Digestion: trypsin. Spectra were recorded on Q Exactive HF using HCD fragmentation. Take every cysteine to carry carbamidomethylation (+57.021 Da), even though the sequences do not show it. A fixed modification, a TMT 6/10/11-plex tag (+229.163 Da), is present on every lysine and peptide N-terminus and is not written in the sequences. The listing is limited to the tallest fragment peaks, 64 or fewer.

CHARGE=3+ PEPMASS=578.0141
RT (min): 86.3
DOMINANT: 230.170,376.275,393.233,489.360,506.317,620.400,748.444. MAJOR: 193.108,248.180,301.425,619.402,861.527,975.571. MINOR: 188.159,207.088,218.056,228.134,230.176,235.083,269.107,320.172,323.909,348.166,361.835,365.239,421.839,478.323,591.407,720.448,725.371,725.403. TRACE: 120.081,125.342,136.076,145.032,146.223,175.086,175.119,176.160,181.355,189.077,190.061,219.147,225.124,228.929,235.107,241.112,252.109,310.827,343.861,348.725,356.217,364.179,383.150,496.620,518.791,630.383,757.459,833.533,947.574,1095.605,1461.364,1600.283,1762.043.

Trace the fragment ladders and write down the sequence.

The 3+ precursor at m/z 578.0141 corresponds to a neutral mass of 1731.020 Da.

y ions, from the C-terminus, starting at water plus a proton (19.018):
y1 376.275: +357.257 = K(+229.16)
y2 489.360: +113.085 = L/I
y3 620.400: +131.040 = M
y4 757.459: +137.059 = H
MH+ exceeds the last y ion by 974.57, corresponding to a gap (residues unknown)

b ladder as read from the N-terminus, with a proton (1.007) as the base:
b1 393.233: +392.226 = Y with the terminal +229.16
b2 506.317: +113.084 = L/I
b3 619.402: +113.085 = L/I
b4 748.444: +129.042 = E
b5 861.527: +113.083 = L/I
b6 975.571: +114.044 = N

The match is the peptide YIIELNHMIK. Its calculated mass is 1731.016 Da. The steps do not tell L from I, so the letters chosen there are not shown by the ladders.

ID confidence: 99%
What each peak is:
mz,ion
376.28,y1
489.36,y2
620.40,y3
757.46,y4
393.23,b1
506.32,b2
619.40,b3
748.44,b4
861.53,b5
975.57,b6
1095.61,b7-NH3
365.24,a1
478.32,a2
591.41,a3
720.45,a4
833.53,a5
947.57,a6
228.13,int. LN
241.11,int. HM-CO
252.11,int. NH
269.11,int. HM
356.22,int. IIE
383.15,int. NHM
136.08,Imm-Y
230.17,tag ion